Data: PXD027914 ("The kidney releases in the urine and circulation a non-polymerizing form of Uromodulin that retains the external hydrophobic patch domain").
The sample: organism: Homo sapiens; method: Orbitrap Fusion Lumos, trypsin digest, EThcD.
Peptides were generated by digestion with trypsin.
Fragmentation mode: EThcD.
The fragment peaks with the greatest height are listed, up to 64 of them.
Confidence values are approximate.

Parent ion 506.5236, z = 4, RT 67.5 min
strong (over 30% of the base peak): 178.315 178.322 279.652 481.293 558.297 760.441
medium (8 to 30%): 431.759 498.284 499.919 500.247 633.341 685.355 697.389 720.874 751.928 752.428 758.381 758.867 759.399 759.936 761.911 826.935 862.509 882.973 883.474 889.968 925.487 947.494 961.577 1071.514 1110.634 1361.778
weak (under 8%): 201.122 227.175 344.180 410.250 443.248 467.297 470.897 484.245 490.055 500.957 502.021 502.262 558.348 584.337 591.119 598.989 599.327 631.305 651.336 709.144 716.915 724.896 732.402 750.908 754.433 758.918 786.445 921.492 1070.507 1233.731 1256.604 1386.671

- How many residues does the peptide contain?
  Residues: 17.

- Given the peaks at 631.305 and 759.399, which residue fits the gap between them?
  A gap of 128.094 fits lysine (K), residue mass 128.095.

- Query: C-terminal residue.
  Lysine, i.e. K.

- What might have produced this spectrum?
  IDLPQAEPERVKEEIEK [99%]

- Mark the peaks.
  201.122 a2
502.021 parent-H2O 4+
502.262 z4
584.337 c5
598.989 y15 3+
599.327 y15 3+ isotope
631.305 z5
633.341 c11 2+
685.355 z11 2+
697.389 c12 2+
720.874 z12 2+
759.399 z6
761.911 c13 2+
882.973 c15 2+
883.474 c15 2+ isotope
889.968 z15 2+
947.494 c16 2+

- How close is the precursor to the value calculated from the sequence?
  Against the calculated m/z of 506.5231, the error is +1.0 ppm.

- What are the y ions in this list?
  y15.

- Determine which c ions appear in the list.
  c5, c11, c12, c13, c15 and c16.